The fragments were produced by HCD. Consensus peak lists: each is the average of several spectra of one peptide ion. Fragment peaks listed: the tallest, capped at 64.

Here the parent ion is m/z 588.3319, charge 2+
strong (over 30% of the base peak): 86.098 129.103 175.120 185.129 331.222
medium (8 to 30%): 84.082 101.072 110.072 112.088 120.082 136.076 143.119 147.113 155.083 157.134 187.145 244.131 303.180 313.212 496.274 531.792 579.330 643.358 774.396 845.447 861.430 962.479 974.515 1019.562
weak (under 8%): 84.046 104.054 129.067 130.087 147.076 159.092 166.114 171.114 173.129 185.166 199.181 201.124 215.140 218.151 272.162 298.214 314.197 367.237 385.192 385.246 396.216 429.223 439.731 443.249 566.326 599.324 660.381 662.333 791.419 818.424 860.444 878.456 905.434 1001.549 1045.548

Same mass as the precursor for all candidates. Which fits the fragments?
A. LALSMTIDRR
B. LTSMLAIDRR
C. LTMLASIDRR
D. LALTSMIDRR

A

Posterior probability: 0.99
Peak annotations:
- 175.120: y1
- 331.222: y2
- 660.381: y5
- 791.419: y6
- 396.216: y6++
- 878.456: y7
- 439.731: y7++
- 496.274: y8++
- 531.792: y9++
- 185.129: b2
- 298.214: b3
- 385.246: b4
- 845.447: b8
- 1001.549: b9
- 313.212: y2-H2O
- 314.197: y2-NH3
- 429.223: y3-NH3
- 643.358: y5-NH3
- 774.396: y6-NH3
- 860.444: y7-H2O
- 861.430: y7-NH3
- 974.515: y8-NH3
- 1045.548: y9-NH3
- 367.237: b4-H2O
- 599.324: b6-H2O
- 157.134: a2
- 579.330: precursor-H2O++
- 173.129: internal LS-CO
- 187.145: internal TI-CO
- 201.124: internal LS
- 215.140: internal TI
- 272.162: internal ALS
- 86.098: imm. L/I
- 104.054: imm. M
- 112.088: imm. R-NH3